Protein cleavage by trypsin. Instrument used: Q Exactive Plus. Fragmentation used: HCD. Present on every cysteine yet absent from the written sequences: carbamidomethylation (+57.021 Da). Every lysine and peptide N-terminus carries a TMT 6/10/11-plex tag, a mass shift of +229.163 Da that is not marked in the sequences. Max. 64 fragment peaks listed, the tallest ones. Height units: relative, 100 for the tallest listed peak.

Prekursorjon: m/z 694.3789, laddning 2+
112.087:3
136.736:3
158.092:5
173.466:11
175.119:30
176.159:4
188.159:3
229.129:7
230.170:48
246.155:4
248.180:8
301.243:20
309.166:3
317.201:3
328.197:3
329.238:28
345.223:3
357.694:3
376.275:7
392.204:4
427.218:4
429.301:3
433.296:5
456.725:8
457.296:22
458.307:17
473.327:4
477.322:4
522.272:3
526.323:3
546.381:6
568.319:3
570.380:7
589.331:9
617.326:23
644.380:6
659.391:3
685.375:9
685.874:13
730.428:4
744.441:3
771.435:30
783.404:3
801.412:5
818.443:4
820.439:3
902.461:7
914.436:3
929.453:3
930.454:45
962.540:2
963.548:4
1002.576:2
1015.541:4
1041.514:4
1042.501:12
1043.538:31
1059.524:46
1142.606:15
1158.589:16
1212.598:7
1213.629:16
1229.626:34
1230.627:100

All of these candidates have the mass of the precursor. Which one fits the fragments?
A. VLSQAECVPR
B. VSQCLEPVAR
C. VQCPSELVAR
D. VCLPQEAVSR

Answer: C
Matched b and y fragment ions: 4 for A, 8 for B, 13 for C and 4 for D.

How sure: 0.99
Labelled peaks: 112.09 is immonium R-17, 158.09 is y1-17, 175.12 is y1, 229.13 is y2-17, 230.17 is cleaved tag, 246.16 is y2, 301.24 is a1, 328.20 is y3-17, 329.24 is b1, 345.22 is y3, 427.22 is int PSEL, 429.30 is a2, 457.30 is b2, 458.31 is y4, 589.33 is a3, 617.33 is b3, 685.38 is prec-18^2, 685.87 is prec-17^2, 771.44 is y7, 783.40 is b5-18, 801.41 is b5, 902.46 is a6, 914.44 is y8-17, 930.45 is b6, 1015.54 is a7, 1041.51 is y9-18, 1042.50 is y9-17, 1043.54 is b7, 1059.52 is y9, 1142.61 is b8